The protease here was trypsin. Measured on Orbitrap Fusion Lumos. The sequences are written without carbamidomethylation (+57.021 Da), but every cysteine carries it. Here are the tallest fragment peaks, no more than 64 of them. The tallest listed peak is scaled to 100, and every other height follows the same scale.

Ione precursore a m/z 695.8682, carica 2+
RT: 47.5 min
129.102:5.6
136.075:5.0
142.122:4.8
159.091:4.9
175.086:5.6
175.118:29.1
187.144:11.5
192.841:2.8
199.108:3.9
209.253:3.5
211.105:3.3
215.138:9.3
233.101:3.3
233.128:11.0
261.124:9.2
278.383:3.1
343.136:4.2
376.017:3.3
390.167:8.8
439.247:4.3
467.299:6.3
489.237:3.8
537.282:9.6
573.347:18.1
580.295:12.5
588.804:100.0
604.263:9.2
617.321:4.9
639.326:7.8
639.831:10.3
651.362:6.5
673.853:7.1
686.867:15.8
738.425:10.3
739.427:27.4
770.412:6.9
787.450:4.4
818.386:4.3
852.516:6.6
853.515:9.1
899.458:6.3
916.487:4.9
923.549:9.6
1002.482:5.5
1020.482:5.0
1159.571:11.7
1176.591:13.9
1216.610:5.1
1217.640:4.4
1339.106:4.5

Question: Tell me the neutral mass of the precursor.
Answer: 1389.722 Da, found by subtracting 1.00728 from the m/z and multiplying the difference by 2.

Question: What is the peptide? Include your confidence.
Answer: LTPYEVDELRR (firm, 99%)

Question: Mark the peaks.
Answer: imm(Y) (136.075), y(1) (175.118), a(2) (187.144), int. TP (199.108), b(2) (215.138), int. PY-CO (233.128), int. PY (261.124), int. PYE (390.167), y(4) (573.347), y(9)-NH3²⁺ (580.295), y(9)²⁺ (588.804), int. PYEVD (604.263), y(10)²⁺ (639.326), y(10)²⁺ M+1 (639.831), parent-H2O²⁺ (686.867), y(6)-NH3 (770.412), y(6) (787.450), b(7) (818.386), y(7)-NH3 (899.458), y(7) (916.487), y(9)-NH3 (1159.571), y(9) (1176.591), b(10) (1216.610)

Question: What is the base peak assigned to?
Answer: For m/z 588.804, the assignment is y(9)²⁺: the last 9 residues (PYEVDELRR), charge 2+.

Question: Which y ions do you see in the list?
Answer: y1, y4, y6, y7, y9 and y10.